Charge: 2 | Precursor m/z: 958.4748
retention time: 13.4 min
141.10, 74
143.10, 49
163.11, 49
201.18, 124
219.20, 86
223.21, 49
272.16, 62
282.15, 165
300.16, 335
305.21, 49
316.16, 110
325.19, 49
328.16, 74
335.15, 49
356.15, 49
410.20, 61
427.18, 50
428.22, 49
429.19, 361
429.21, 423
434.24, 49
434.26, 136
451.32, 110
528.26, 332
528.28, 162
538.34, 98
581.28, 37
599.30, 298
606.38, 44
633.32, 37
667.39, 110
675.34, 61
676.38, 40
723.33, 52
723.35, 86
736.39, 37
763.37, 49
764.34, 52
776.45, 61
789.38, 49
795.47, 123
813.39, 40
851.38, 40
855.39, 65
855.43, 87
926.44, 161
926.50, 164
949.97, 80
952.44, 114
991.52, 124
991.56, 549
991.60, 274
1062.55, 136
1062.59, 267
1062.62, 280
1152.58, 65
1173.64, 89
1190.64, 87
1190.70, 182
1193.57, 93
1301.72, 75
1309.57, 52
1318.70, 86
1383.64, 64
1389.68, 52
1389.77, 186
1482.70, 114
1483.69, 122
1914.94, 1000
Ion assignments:
- 305.21: cleaved tag
- 434.26: b1
- 675.34: y6
- 723.35: b4
- 789.38: y7
- 949.97: precursor-NH3²⁺
- 952.44: y8
- 1193.57: y10
- 1482.70: y13
First choice: (itraq8)-ESSDQLYNAATQER [fairly confident, 90%]
Chemical formula: C72[13C]7H126N23[15N]O31
Theoretical neutral mass: 1914.9226 Da
Precursor mass error: +6.5 ppm
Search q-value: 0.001
Precursor neutral mass: 1914.935 Da
Order not fixed by the main ion series: S2-D4, Q5-L6, A9-R14

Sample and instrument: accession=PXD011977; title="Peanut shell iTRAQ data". The sample derives from Arachis hypogaea. The peptides come from proteins digested with trypsin. Which instrument? TripleTOF 5600.